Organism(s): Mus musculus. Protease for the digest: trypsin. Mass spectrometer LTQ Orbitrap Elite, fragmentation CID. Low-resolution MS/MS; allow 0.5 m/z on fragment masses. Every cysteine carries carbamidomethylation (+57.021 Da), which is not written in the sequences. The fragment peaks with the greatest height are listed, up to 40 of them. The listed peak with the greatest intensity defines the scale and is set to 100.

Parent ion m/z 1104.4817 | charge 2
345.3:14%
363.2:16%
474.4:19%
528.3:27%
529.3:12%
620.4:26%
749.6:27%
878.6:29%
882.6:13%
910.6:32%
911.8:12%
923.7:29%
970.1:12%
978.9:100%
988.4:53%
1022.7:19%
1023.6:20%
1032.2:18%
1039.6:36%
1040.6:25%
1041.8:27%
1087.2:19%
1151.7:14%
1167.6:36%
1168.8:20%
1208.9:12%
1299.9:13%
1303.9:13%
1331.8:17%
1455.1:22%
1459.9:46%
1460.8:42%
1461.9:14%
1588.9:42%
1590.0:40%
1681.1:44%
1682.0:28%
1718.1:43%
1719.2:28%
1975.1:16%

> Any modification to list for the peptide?
No, there is none to report.

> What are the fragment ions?
363.2 is y3 +ESK | 620.4 is y5 +EQ | 749.6 is y6 +E | 878.6 is y7 +E | 1041.8 is y8 +Y | 1455.1 is y11 +REQ | 1681.1 is y13 +LL | 528.3 is b4 | 910.6 is b7 +LLR | 1039.6 is b8 +E | 1167.6 is b9 +Q | 1459.9 is b11 +YE | 1588.9 is b12 +E | 1718.1 is b13 +E | 923.7 is b14++ +Q | 1975.1 is b15 +E | 988.4 is b15++ | 345.3 is y3-H2O | 474.4 is y4-NH3 | 1023.6 is y8-H2O | 1151.7 is y9-H2O | 1022.7 is b8-NH3 | 882.6 is a7 | 529.3 is b4 isotope | 1040.6 is b8 isotope | 1460.8 is b11 isotope | 1590.0 is b12 isotope | 1682.0 is y13 isotope | 1719.2 is b13 isotope

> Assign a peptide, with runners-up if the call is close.
HDCDLLREQYEEEQESK, probability 0.99

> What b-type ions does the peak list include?
b4, b7, b8, b9, b11, b12, b13, b14 and b15.